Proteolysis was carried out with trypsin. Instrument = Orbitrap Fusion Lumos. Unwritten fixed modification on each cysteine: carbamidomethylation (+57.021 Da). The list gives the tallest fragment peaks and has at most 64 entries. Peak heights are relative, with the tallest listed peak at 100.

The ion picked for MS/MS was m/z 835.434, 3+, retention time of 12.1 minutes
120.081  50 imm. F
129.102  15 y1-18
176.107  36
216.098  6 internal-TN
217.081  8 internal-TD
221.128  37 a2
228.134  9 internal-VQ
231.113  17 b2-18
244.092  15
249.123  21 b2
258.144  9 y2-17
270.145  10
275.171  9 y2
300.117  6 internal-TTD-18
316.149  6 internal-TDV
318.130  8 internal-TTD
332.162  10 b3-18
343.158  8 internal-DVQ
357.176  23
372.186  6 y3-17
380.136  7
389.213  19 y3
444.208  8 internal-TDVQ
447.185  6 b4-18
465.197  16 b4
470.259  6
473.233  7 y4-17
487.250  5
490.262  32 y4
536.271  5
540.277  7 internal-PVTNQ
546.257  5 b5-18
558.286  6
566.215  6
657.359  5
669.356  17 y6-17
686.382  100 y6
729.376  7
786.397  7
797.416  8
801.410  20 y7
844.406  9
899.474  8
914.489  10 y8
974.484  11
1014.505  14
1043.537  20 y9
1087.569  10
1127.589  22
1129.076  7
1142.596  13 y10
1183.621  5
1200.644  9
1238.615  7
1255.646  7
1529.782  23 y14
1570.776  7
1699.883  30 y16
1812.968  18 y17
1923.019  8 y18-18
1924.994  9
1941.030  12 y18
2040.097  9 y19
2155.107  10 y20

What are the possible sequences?
FTTDVQLGISGDKVEIDPVTNQK - 0.99